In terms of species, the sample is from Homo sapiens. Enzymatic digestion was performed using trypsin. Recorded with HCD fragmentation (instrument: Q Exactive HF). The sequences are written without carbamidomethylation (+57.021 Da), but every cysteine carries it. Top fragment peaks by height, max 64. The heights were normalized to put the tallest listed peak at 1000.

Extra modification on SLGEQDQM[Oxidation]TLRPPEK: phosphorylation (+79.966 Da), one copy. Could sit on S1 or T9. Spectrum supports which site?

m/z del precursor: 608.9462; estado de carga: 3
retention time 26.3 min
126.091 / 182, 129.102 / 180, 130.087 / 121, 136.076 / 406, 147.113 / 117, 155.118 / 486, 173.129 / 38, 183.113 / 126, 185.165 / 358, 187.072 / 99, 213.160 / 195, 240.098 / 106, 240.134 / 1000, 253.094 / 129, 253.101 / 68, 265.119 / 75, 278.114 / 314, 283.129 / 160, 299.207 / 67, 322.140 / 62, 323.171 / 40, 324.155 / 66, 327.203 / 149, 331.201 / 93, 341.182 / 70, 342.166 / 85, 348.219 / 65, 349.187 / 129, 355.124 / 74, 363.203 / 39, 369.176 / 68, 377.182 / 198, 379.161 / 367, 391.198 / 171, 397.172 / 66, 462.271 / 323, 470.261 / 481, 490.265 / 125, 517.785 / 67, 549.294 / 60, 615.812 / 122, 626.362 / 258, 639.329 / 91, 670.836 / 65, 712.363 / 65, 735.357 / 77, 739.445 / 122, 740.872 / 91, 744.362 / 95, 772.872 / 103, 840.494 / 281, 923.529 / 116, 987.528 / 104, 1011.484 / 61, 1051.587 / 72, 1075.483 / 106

Putting the modification on S1 matches y10^2 at 615.812, y7 at 840.494 and y8 at 987.528; putting it on T9 does not. S[Phospho]LGEQDQM[Oxidation]TLRPPEK, modified at S1.

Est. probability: 0.99
Annotated peaks: 240.134 b3-H3PO4; 470.261 y4; 840.494 y7; 626.362 y5; 129.102 y1-H2O; 253.094 a2; 183.113 b2-H3PO4; 739.445 y6; 615.812 y10^2; 130.087 y1-NH3; 147.113 y1; 923.529 y8-CH4SO; 987.528 y8; 772.872 y13^2; 744.362 y12^2; 740.872 y13-CH4SO^2; 735.357 y12-H2O^2; 1051.587 y9-CH4SO; 369.176 b4-H3PO4; 324.155 internal PPE; 670.836 y11-H2O^2; 712.363 y12-CH4SO^2; 549.294 y9-H2O^2